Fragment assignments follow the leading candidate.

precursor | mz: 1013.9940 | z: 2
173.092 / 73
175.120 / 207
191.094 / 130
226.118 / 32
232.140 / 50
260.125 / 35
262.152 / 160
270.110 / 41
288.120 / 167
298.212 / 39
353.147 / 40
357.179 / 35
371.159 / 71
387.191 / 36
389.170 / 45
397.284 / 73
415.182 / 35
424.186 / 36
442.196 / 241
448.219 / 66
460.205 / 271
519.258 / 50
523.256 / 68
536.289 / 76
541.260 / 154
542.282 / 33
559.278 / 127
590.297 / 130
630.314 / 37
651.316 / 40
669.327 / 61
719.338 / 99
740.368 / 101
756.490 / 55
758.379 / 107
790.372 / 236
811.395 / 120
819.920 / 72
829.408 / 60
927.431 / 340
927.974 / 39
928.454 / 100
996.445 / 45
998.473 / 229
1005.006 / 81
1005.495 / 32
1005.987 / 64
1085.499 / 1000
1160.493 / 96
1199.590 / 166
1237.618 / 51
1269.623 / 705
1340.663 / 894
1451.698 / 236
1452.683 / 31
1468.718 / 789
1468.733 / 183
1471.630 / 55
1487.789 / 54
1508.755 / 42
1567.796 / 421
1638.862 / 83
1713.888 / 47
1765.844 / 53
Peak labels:
b2	173.092
y1	175.120
b3	260.125
y2	262.152
ASE-H2O internal	270.110
ASE internal	288.120
b4-H2O	371.159
SEAV internal	387.191
b4	389.170
b5-H2O	442.196
y4	448.219
b5	460.205
y5	519.258
b6-H2O	541.260
b6	559.278
y6	590.297
b7-H2O	669.327
y7	719.338
b8-H2O	740.368
b8	758.379
y8	790.372
b9-H2O	811.395
y17++	819.920
b9	829.408
y9	927.431
y10	998.473
p-H2O++	1005.006
p-NH3++	1005.495
y11	1085.499
b13	1237.618
y13	1269.623
y14	1340.663
y15-NH3	1451.698
y15	1468.718
b16	1508.755
y16	1567.796
b19	1765.844
Ranked matches:
  TASEAVQAAISAHAEAAGESR, 99%
Modified residues: none
Chemical formula: C82H135N27O33
Precursor mass error: +0.9 ppm
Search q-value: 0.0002
Organism: Streptomyces rimosus
Stretches of unproven order: T1-A2, G18-E19

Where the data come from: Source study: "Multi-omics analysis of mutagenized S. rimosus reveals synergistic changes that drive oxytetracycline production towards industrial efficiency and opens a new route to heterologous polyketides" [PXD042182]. Organism(s): Streptomyces rimosus subsp. rimosus. Recorded for this sample: material: cells. The proteins underwent trypsin digestion. Analysis was carried out on Q Exactive HF. Processing: isotope clusters collapsed and converted to charge 1; other peaks left as measured.